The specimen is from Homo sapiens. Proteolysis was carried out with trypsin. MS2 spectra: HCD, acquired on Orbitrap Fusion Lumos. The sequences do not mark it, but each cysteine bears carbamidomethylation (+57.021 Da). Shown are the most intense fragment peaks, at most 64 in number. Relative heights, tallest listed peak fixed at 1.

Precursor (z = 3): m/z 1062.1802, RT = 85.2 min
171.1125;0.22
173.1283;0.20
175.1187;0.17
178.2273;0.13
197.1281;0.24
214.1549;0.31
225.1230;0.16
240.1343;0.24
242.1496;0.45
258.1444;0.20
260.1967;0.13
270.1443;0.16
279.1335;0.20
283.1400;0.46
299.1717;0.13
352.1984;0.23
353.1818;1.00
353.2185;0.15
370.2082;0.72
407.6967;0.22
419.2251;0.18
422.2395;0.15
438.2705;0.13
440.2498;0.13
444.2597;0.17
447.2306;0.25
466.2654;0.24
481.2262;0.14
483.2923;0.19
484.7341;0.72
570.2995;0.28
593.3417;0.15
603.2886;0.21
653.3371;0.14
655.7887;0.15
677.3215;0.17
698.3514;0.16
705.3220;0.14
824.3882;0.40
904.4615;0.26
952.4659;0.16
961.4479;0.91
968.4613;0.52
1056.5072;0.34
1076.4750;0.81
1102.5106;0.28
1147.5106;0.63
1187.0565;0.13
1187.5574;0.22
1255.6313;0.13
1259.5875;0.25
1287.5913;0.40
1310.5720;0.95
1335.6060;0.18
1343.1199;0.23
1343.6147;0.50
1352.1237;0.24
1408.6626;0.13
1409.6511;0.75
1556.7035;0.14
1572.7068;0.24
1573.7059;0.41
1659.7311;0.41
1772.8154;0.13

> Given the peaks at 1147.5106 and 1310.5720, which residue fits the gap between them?
It works out to 163.0614, which fits tyrosine (Y) (residue mass 163.0633).

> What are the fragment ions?
GL internal (171.11); y1 (175.12); a2 (214.15); b2-NH3 (225.12); SGL-H2O internal (240.13); b2 (242.15); SGL internal (258.14); LQG internal (299.17); b3-H2O (352.20); b3-NH3 (353.18); b3 (370.21); y5 (447.23); b4-NH3 (466.27); y9++ (481.23); b4 (483.29); b5-H2O (593.34); y12++ (655.79); y7 (677.32); y13++ (705.32); y8 (824.39); y9 (961.45); prec-NH3+++ (1056.51); y10 (1076.48); y11 (1147.51); y23++ (1187.06); y23++ isotope (1187.56); y26++ (1287.59); y12 (1310.57); y27-NH3++ (1343.12); y27-NH3++ isotope (1343.61); y13 (1409.65); y14 (1572.71); y14 isotope (1573.71); y15 (1659.73); y16 (1772.82)

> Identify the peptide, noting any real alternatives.
QLQLQGGSGLNTGSALSYVYAN(+0.98)HFTEAGGSR, very high, 99%

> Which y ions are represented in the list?
y1, y5, y7, y8, y9, y10, y11, y12, y13, y14, y15, y16, y23 and y26.

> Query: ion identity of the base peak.
The peak at m/z 353.1818 is the ion b3-NH3, which here means the first 3 residues (QLQ), charge 1+ after loss of ammonia.